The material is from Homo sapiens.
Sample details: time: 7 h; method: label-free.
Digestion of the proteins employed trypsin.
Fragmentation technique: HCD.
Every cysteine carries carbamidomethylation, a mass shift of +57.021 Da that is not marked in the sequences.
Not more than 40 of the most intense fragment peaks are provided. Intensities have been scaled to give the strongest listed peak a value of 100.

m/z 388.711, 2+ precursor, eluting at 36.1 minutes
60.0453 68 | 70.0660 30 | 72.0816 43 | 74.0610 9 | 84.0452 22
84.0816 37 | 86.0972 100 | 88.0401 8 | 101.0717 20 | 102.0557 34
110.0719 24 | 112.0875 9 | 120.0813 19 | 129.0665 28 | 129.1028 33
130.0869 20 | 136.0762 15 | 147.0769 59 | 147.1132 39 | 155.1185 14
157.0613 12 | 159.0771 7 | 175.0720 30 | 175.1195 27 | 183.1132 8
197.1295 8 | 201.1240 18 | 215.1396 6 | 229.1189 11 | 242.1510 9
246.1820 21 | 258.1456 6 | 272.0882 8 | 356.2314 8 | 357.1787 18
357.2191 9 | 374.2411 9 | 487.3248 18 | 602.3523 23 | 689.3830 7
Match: SSDLINK [99%]
Modifications: none | Monoisotopic mass: 775.4076 Da | Matched intensity: 57% | Backbone bonds with an ion: 5 of 6
Assignments: 60.05 (a1+); 84.08 (immonium K-NH3); 86.10 (immonium L/I); 88.04 (immonium D); 129.10 (y1-H2O+); 130.09 (y1-NH3+); 147.08 (a2+); 147.11 (y1+); 157.06 (b2-H2O+); 175.07 (b2+); 201.12 (internal DL-CO); 229.12 (internal DL); 272.09 (b3-H2O+); 356.23 (y3-H2O+); 374.24 (y3+); 487.32 (y4+); 602.35 (y5+); 689.38 (y6+)